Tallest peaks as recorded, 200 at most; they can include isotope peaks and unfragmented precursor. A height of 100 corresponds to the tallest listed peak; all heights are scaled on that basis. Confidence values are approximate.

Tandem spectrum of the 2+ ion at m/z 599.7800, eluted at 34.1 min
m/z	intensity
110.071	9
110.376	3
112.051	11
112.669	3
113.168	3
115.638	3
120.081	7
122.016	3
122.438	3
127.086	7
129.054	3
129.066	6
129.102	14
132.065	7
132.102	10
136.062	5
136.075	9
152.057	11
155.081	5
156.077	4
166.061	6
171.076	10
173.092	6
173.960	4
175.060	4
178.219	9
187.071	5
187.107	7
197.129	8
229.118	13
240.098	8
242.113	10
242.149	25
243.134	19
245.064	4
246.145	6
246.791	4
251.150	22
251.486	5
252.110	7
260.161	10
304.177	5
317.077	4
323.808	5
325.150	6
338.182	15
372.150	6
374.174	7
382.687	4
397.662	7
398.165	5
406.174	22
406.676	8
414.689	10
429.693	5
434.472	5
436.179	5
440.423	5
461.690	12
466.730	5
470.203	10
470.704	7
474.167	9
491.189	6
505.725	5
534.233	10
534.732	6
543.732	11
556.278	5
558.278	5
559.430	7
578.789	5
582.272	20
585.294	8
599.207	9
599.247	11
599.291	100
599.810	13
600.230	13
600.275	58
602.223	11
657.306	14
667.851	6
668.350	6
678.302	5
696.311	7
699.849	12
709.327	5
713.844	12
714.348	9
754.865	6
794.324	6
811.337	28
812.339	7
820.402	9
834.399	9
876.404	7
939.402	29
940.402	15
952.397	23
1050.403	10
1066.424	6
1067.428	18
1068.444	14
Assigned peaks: 132.10 is y1 +I; 260.16 is y2 +Q; 251.15 is b2 +IH; 338.18 is b3 +S; 582.27 is b5 +PM[+15.9949]; 696.31 is b6 +N; 811.34 is b7 +D; 406.17 is b7(2+); 939.40 is b8 +Q; 470.20 is b8(2+); 534.23 is b9(2+) +Q; 242.15 is y2-H2O; 243.13 is y2-NH3; 678.30 is b6-H2O; 397.66 is b7-NH3(2+); 461.69 is b8-NH3(2+); 372.15 is int. DQQ; 474.17 is int. PM[+15.9949]ND; 602.22 is int. PM[+15.9949]NDQ; 110.07 is immonium H; 398.17 is b7-NH3(2+)+i; 406.68 is b7(2+)+i; 470.70 is b8(2+)+i; 534.73 is b9(2+)+i; 812.34 is b7+i; 940.40 is b8+i
Assignment: IHSPM[+15.9949]NDQQI, confident, 99%
Modified residues: oxidation on M5
Chemical formula: C49H79N15O18S
Precursor error: +0.5 ppm
Explained intensity: 32%
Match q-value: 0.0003
From protein: Retroelement silencing factor 1 (RESF1, Q9HCM1)
Position in protein: 866-875
Protein's organism: Homo sapiens
Order not fixed by the main ion series: I1-H2, P4-M5

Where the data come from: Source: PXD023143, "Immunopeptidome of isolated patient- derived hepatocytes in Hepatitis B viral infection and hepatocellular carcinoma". Sample origin: Homo sapiens. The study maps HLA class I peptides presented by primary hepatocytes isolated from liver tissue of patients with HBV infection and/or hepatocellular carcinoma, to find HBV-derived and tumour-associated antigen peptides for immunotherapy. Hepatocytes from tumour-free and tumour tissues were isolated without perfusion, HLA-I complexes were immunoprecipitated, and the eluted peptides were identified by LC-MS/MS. Experimental condition: extract: HLA-I bound peptides (immunoprecipitation). Protease digestion: not performed. The fragmentation method was HCD, and the measurements were made on Orbitrap Fusion Lumos.